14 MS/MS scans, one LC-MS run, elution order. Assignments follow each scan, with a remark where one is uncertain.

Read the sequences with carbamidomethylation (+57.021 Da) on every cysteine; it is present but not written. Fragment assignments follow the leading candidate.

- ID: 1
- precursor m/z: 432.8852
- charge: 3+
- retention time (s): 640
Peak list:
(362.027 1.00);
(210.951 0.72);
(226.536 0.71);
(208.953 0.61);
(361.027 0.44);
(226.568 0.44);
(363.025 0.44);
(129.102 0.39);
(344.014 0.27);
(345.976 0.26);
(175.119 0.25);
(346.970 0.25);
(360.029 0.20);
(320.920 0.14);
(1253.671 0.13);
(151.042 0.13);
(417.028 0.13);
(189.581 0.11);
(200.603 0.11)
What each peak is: -
Call: no confident match
Precursor neutral mass: 1295.634 Da

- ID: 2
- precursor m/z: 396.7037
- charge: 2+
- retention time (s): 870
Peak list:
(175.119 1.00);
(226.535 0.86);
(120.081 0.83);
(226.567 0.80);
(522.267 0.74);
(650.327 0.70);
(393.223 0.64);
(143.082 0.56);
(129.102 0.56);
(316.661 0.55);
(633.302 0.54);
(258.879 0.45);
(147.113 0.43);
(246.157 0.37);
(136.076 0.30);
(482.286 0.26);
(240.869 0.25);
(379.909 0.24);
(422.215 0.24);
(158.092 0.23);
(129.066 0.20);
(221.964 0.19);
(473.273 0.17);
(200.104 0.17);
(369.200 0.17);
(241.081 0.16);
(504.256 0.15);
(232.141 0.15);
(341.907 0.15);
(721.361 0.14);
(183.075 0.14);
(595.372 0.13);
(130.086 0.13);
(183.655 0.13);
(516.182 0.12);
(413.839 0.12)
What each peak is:
175.119  y1 +R
246.157  y2 +A
393.223  y3 +F
522.267  y4 +E
650.327  y5 +Q
721.361  y6 +A
143.082  b2 +AA
158.092  y1-NH3
504.256  y4-H2O
633.302  y5-NH3
316.661  y5-H2O²⁺
200.104  internal-AQ
120.081  imm(F)
Call: AAQEFAR
Chance of being right: 0.98
Elemental formula: C34H53N11O11
Error: +0.3 ppm
Precursor neutral mass: 791.393 Da

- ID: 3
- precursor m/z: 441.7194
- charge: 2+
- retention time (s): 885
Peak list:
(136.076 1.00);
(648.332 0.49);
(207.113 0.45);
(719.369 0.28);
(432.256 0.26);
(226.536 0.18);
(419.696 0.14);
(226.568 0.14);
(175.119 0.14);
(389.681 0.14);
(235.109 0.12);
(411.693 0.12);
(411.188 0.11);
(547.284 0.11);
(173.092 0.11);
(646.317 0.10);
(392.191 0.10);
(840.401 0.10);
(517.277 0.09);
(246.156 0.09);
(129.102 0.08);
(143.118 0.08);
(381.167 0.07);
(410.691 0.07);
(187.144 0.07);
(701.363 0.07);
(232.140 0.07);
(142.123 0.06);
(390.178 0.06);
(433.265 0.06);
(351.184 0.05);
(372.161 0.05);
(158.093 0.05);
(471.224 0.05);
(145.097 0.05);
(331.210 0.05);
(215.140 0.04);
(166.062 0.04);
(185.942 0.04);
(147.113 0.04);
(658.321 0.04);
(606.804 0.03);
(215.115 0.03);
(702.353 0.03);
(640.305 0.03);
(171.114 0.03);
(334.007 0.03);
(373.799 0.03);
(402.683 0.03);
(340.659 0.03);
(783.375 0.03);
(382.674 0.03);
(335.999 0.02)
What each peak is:
175.119  y1 +R
232.140  y2 +G
331.210  y3 +V
432.256  y4 +T
547.284  y5 +D
648.332  y6 +T
719.369  y7 +A
235.109  b2 +YA
158.093  y1-NH3
215.115  y2-NH3
701.363  y7-H2O
351.184  y7-H2O²⁺
207.113  a2
145.097  internal-AT-CO
173.092  internal-AT
136.076  imm(Y)
Call: YATDTVGR
Chance of being right: 0.95
Elemental formula: C37H59N11O14
Error: -0.1 ppm
Protein: aspartyl aminopeptidase (FOMPIDRAFT_1159750, S8EDY9)
Location: 381-388
Precursor neutral mass: 881.424 Da
Another precursor seems to contribute: ITAVTGHEAAEAR (3+, m/z 442.57): b2 215.140, y2 246.156, y5 517.277, y6 646.317, y7 783.375, y8 840.401

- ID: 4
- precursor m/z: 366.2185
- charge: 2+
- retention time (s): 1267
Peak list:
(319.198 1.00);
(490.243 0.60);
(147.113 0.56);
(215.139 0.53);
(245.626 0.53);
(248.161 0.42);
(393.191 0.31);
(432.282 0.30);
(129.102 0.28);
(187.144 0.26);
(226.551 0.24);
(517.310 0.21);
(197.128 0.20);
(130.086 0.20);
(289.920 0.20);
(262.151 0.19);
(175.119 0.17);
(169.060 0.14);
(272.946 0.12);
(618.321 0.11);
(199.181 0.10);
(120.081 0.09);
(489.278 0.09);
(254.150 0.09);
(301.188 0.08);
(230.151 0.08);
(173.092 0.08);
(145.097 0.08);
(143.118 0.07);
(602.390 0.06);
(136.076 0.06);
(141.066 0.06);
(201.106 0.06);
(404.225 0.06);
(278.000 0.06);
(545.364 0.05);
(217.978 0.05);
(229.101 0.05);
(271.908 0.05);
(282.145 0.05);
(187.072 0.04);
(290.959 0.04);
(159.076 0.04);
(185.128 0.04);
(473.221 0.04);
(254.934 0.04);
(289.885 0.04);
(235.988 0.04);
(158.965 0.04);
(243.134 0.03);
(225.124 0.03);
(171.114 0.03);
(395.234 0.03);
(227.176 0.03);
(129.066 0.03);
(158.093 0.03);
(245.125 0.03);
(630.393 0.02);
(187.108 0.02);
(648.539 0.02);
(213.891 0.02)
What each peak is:
147.113  y1 +K
248.161  y2 +T
319.198  y3 +A
432.282  y4 +I
545.364  y5 +L
602.390  y6 +G
187.072  b2 +EG
129.102  y1-H2O
130.086  y1-NH3
230.151  y2-H2O
301.188  y3-H2O
169.060  b2-H2O
282.145  b3-H2O
159.076  a2
Call: EGLIATK
Chance of being right: 0.98
Elemental formula: C32H58N8O11
Error: -0.1 ppm
Precursor neutral mass: 730.422 Da

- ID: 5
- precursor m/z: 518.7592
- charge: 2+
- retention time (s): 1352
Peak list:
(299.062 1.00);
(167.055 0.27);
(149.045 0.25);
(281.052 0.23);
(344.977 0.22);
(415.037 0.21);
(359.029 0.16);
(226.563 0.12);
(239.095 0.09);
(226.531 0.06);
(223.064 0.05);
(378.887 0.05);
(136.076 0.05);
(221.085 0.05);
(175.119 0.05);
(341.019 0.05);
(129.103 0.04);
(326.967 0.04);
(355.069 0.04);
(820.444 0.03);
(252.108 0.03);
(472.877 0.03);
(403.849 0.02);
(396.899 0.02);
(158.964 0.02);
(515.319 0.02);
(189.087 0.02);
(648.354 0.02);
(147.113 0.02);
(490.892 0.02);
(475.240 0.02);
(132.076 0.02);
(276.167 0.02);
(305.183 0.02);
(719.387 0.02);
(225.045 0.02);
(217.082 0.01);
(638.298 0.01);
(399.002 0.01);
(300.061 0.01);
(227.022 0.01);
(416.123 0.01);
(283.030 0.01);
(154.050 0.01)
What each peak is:
175.119  y1 +R
276.167  y2 +T
719.387  y6
475.240  y8²⁺ +ET
217.082  b2 +SE
189.087  a2
Call: SETCVLATR
Chance of being right: 0.80
Not ruled out: anything else, 0.20
Precursor neutral mass: 1035.504 Da

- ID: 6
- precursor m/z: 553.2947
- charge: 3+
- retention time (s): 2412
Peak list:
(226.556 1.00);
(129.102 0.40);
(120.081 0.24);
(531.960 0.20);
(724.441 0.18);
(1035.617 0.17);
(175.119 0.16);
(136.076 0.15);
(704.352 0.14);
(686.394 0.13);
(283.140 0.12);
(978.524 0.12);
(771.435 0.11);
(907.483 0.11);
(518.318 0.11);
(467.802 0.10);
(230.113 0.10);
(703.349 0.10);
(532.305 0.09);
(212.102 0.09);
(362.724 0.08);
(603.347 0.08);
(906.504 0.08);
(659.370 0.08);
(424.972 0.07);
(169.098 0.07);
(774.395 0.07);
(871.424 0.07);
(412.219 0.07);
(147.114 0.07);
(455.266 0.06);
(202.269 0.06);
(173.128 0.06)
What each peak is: -
Call: unassigned
Precursor neutral mass: 1656.862 Da

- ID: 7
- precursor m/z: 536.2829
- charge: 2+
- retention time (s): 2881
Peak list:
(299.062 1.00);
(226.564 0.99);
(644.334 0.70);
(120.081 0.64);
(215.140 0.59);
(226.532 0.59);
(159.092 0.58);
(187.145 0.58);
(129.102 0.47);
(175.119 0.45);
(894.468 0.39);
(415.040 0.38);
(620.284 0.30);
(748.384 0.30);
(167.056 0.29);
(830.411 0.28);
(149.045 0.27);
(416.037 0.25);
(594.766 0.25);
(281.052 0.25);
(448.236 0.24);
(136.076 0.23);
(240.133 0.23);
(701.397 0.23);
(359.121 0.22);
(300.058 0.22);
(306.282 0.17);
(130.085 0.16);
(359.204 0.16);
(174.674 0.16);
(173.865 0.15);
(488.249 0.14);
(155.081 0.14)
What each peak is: -
Call: no confident match
Precursor neutral mass: 1070.551 Da

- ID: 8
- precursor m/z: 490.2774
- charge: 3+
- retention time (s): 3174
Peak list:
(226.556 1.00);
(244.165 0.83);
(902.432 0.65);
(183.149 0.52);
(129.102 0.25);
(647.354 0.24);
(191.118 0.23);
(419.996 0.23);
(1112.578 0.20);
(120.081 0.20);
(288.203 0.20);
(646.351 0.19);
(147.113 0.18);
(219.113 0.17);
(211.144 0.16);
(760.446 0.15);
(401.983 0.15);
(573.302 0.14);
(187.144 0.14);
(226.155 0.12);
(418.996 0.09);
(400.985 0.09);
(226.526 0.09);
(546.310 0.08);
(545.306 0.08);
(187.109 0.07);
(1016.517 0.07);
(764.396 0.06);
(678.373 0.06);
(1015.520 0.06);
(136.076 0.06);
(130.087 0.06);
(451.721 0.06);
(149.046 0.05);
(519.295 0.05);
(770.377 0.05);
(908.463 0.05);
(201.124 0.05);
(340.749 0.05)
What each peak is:
147.113  y1 +K
244.165  y2 +P
573.302  y10²⁺
678.373  y12²⁺ +PI
211.144  b2 +IP
129.102  y1-H2O
130.087  y1-NH3
226.155  y2-H2O
183.149  a2
120.081  imm(F)
Call: IPIPVRDFTADPK
Chance of being right: 0.90
Elemental formula: C68H109N17O19
Error: +1.2 ppm
Protein: Eukaryotic translation initiation factor 2 subunit gamma (FOMPIDRAFT_1148110, S8FKM2)
Location: 251-263
Precursor neutral mass: 1467.810 Da

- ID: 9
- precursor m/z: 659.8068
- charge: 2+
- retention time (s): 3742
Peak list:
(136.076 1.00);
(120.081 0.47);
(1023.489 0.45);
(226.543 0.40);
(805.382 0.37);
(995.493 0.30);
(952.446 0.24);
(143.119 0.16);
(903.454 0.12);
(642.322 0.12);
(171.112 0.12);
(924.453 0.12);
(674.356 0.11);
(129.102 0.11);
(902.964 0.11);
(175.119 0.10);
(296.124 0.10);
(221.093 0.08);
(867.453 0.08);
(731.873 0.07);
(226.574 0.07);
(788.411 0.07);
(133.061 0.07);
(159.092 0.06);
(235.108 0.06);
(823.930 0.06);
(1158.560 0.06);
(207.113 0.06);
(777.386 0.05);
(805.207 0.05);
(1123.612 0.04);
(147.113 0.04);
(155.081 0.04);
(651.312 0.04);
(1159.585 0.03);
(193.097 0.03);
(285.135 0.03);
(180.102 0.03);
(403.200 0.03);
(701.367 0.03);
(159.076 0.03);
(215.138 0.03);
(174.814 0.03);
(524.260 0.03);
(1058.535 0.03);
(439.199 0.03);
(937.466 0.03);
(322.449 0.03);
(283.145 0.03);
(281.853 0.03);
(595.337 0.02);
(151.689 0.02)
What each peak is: -
Call: unknown
Precursor neutral mass: 1317.599 Da

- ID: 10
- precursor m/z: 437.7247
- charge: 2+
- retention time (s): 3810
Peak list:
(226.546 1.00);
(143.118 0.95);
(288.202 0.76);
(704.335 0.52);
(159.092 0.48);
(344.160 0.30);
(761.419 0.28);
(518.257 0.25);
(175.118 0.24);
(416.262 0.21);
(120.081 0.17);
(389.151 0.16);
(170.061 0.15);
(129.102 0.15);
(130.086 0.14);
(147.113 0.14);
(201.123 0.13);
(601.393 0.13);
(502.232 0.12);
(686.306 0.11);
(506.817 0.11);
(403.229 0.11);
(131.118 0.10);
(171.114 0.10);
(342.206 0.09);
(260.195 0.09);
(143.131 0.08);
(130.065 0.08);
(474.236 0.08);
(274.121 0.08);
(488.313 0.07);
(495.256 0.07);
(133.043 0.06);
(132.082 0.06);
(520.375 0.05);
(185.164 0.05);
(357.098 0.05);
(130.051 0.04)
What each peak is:
175.118  y1 +R
288.202  y2 +I
403.229  y3 +D
518.257  y4 +D
704.335  y5 +W
171.114  b2 +GL
344.160  y5-NH3²⁺
143.118  a2
159.092  imm(W)
Call: GLWDDIR
Chance of being right: 0.85
Not ruled out: anything else, 0.15
Elemental formula: C39H59N11O12
Error: +0.4 ppm
Protein: TLC domain-containing protein (FOMPIDRAFT_1058579, S8FRB3)
Location: 68-74
Precursor neutral mass: 873.435 Da

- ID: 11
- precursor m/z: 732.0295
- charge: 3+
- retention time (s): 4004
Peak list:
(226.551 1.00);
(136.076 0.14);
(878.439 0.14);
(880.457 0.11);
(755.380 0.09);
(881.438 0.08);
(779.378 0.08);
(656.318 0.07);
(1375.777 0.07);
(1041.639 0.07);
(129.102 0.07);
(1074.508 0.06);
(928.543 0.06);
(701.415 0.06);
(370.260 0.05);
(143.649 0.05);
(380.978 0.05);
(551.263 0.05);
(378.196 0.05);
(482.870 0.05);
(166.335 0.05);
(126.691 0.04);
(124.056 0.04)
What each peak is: -
Call: none found
Precursor neutral mass: 2193.067 Da

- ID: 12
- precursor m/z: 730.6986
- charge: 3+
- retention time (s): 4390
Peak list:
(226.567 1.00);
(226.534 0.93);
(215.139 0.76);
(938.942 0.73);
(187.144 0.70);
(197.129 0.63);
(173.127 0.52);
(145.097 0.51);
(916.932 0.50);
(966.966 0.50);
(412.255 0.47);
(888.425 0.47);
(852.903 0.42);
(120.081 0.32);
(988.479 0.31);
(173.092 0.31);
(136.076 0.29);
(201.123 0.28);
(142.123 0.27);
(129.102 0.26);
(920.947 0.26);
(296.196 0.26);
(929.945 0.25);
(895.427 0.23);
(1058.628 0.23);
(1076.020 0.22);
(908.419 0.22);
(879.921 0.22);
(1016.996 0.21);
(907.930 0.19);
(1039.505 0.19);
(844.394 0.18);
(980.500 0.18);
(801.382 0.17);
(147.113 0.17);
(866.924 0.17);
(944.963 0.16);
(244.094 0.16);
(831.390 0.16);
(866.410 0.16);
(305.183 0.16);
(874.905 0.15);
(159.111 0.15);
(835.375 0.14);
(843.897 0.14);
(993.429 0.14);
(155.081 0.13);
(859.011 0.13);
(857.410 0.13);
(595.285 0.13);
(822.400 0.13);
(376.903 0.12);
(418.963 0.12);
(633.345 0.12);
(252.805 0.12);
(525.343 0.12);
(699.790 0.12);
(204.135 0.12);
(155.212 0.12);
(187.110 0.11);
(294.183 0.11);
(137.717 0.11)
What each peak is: -
Call: no peptide assigned
Precursor neutral mass: 2189.074 Da

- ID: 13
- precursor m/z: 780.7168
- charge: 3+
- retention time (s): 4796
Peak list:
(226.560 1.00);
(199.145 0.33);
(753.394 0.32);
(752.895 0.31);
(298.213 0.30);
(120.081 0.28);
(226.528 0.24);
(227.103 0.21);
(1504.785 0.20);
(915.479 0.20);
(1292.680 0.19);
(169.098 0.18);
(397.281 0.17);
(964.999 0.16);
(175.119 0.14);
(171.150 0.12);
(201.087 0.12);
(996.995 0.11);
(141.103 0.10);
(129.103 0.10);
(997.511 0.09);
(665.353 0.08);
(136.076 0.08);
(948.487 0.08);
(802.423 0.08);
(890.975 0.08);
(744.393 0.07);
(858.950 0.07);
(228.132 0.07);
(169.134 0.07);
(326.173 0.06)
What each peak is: -
Call: unknown
Precursor neutral mass: 2339.129 Da

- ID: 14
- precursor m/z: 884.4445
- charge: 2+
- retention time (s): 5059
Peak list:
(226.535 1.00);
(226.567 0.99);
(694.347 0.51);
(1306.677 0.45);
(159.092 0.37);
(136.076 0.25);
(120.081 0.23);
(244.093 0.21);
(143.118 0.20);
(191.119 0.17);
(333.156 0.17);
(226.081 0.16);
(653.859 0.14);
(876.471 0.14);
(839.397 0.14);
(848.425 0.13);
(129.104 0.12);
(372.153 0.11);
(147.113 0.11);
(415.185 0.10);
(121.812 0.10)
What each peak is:
147.113  y1 +K
876.471  y8
1306.677  y12
653.859  y12²⁺
333.156  b3 +AFN
129.104  y1-H2O
191.119  a2
120.081  imm(F)
136.076  imm(Y)
Call: AFNEPGYLETLTGLDK
Chance of being right: 0.90
Elemental formula: C80H122N18O27
Error: +1.0 ppm
Protein: Ubiquitin-like modifier-activating enzyme ATG7 (FOMPIDRAFT_1022889, S8EGC3)
Location: 641-656
Precursor neutral mass: 1766.874 Da

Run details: The sample under study is from Fomitopsis pinicola. Cleaved with trypsin. Instrument | Orbitrap Exploris 480.